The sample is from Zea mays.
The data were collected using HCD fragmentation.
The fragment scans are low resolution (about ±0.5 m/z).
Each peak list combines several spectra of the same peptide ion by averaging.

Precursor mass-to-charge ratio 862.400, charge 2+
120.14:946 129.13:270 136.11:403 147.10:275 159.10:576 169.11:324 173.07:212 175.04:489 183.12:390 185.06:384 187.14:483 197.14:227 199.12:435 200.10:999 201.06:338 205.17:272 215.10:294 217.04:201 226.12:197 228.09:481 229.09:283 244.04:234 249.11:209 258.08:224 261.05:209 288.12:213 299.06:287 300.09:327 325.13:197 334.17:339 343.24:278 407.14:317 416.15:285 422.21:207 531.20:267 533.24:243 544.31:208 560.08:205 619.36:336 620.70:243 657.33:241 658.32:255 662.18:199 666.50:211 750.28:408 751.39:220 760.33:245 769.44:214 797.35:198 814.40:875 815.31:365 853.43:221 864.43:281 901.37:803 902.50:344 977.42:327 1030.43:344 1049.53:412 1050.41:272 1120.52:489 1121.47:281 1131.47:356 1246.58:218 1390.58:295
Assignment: SVFGSDTESPWDQIR, 99%
Mods: none; Chemical formula: C75H110N20O27; Cleavages seen: 11 of 14; Residues whose order the peaks leave open: S1-V2, G4-S5, P10-W11
Peak identities: F immonium = 120.14, b(2)-H2O = 169.11, y(1) = 175.04, b(2) = 187.14, y(2) = 288.12, b(3) = 334.17, y(3) = 416.15, y(4) = 531.20, y(11)-H2O²⁺ = 658.32, y(13)-H2O²⁺ = 760.33, y(13)²⁺ = 769.44, y(6)-NH3 = 797.35, y(6) = 814.40, y(6) isotope = 815.31, precursor-H2O²⁺ = 853.43, y(7) = 901.37, y(7) isotope = 902.50, y(8) = 1030.43, y(9) = 1131.47, y(10) = 1246.58, y(12) = 1390.58